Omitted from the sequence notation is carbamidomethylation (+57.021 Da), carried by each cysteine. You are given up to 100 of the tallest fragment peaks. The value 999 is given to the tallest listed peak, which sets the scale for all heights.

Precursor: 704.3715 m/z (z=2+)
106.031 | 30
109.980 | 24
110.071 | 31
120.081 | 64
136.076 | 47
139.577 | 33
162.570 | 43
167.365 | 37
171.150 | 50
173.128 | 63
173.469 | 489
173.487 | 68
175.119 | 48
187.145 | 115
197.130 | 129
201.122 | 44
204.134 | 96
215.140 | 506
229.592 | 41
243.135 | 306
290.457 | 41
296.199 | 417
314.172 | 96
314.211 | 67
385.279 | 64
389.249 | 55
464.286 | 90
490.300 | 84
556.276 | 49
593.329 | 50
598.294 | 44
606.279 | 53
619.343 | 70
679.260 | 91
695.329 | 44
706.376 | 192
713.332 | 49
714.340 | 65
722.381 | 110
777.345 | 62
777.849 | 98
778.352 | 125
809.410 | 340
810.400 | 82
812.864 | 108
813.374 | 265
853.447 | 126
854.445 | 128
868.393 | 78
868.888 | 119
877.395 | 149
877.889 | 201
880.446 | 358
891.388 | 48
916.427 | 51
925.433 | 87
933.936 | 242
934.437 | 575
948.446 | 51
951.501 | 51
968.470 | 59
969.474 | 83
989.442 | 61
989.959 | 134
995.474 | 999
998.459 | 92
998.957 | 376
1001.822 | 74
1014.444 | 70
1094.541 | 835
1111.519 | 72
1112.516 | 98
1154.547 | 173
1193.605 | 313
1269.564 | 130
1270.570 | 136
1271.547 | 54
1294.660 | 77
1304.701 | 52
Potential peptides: {"LTVVDASEEFIGK": "confident"}
Calculated monoisotopic mass: 1406.7293 Da
Precursor error: -0.6 ppm
Intensity explained: 42%
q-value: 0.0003
Protein: GMP synthase [glutamine-hydrolyzing] (gua2, B6K7C6)
Residues: 294-306
Species: Schizosaccharomyces japonicus
Ion assignments:
120.081,imm. F
173.128,TV-CO internal
187.145,a2
197.130,b2-H2O
201.122,TV internal
204.134,y2
215.140,b2
296.199,b3-H2O
314.172,VVD internal
314.211,b3
464.286,y4
593.329,y5
722.381,y6
809.410,y7
880.446,y8
995.474,y9
1094.541,y10
1193.605,y11
1294.660,y12
Further peaks fit a co-eluting peptide: IEIEAFHDGEDFSETLTR (3+, m/z 703.66): y1 175.119, b2 243.135, y4 490.300, y5 619.343, y6 706.376, y7 853.447, y8 968.470, y11 1269.564

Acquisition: The sample material stems from Schizosaccharomyces japonicus. The sample: material: vegetative cells; genotype: Pab2-TurboID fusion; treatment: bait: Pab2-TurboID proximity labeling; extract: streptavidin enrichment of biotinylated proteins. Proteolysis was carried out with trypsin. Mass spectrometer Orbitrap Fusion, fragmentation HCD.